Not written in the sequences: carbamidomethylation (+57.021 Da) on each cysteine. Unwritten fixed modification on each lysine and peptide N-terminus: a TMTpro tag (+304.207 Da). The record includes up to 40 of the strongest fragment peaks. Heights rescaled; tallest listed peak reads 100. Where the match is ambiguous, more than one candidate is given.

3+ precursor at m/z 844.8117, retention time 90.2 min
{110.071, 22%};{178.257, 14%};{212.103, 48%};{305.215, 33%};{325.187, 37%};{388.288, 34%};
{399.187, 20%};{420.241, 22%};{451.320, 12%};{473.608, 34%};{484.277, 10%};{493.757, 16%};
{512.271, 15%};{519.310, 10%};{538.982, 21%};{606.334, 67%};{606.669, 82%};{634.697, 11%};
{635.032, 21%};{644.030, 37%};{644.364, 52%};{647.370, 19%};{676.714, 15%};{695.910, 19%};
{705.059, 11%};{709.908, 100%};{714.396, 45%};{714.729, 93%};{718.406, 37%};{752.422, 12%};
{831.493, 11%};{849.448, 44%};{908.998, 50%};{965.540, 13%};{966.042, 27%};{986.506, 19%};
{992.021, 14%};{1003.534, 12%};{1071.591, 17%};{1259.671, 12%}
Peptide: DVQAMHKPVSDLPNLLF 99%
Calculated mass: 2531.4067 Da
Mass error: +2.6 ppm
Matched intensity: 41%
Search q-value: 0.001
Source protein: Nebulette (Nebl, B7ZCI2)
Taxon: Mus musculus
Measured neutral mass: 2531.413 Da
Labelled peaks:
{110.071, 22%} (immonium H);{178.257, 14%} (?);{212.103, 48%} (?);{305.215, 33%} (cleaved tag);{325.187, 37%} (internal-LPN);{388.288, 34%} (?);
{399.187, 20%} (internal-PVSD);{420.241, 22%} (b1);{451.320, 12%} (?);{473.608, 34%} (?);{484.277, 10%} (?);{493.757, 16%} (b6++);
{512.271, 15%} (internal-PVSDL);{519.310, 10%} (b2);{538.982, 21%} (?);{606.334, 67%} (?);{606.669, 82%} (?);{634.697, 11%} (?);
{635.032, 21%} (?);{644.030, 37%} (?);{644.364, 52%} (?);{647.370, 19%} (b3);{676.714, 15%} (?);{695.910, 19%} (?);
{705.059, 11%} (?);{709.908, 100%} (b7++);{714.396, 45%} (?);{714.729, 93%} (?);{718.406, 37%} (b4);{752.422, 12%} (?);
{831.493, 11%} (?);{849.448, 44%} (b5);{908.998, 50%} (b11++);{965.540, 13%} (b12++);{966.042, 27%} (b12++ isotope);{986.506, 19%} (b6);
{992.021, 14%} (?);{1003.534, 12%} (?);{1071.591, 17%} (?);{1259.671, 12%} (?)

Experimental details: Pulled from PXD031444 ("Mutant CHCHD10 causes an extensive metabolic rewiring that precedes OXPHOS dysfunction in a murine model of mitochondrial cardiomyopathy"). The sample analysed here came from Mus musculus. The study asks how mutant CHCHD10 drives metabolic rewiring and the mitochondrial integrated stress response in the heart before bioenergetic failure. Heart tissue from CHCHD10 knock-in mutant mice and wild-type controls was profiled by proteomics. Recorded for this sample: material: heart. The enzyme used for digestion was trypsin. Recorded with HCD fragmentation (instrument: Orbitrap Fusion Lumos).